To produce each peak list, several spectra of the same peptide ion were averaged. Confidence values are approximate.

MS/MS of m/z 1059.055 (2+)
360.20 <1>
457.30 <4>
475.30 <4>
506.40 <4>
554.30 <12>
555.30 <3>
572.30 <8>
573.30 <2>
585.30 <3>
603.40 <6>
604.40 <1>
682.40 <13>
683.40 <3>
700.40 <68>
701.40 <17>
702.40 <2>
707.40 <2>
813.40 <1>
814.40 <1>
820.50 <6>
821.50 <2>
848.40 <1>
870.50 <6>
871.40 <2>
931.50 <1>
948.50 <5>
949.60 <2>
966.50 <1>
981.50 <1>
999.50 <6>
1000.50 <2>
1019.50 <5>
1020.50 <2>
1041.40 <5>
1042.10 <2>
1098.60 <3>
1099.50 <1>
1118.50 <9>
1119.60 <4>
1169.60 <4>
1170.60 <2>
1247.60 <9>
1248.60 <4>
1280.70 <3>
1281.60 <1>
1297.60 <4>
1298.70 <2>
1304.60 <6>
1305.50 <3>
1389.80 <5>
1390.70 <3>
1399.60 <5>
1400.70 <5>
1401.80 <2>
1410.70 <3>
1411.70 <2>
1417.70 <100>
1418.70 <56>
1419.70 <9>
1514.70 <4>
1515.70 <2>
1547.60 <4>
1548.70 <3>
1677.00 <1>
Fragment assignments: y4 at 506.40, y5 +P at 603.40, y6 +P at 700.40, y7 +I at 813.40, y8 +G at 870.50, y9 +E at 999.50, y10 +V at 1098.60, y11 +A at 1169.60, y12 +Q at 1297.60, y13 +L at 1410.70, b7 at 707.40, b8 +L at 820.50, b9 +Q at 948.50, b10 +A at 1019.50, b11 +V at 1118.50, b12 +E at 1247.60, b13 +G at 1304.60, b14 +I at 1417.70, b15 +P at 1514.70, y6-H2O at 682.40, y9-H2O at 981.50, y12-NH3 at 1280.70, b14-NH3 at 1400.70, a14 at 1389.80, y5 isotope at 604.40, y6 isotope at 701.40, b8 isotope at 821.50, y8 isotope at 871.40, b9 isotope at 949.60, y9 isotope at 1000.50, b10 isotope at 1020.50, y10 isotope at 1099.50, b11 isotope at 1119.60, y11 isotope at 1170.60, b12 isotope at 1248.60, y12-NH3 isotope at 1281.60, y12 isotope at 1298.70, b13 isotope at 1305.50, b14-NH3 isotope at 1401.80, y13 isotope at 1411.70, b14 isotope at 1418.70, b15 isotope at 1515.70
Proposed peptides:
* GQAALEHLQAVEGIPPPFDK (near certain)
Calculated mass: 2116.0953 Da | Explained intensity: 83%

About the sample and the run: In terms of species, the sample is from Schizosaccharomyces pombe. Precursor fragmentation: CID. Fragment m/z values are accurate only to about 0.5.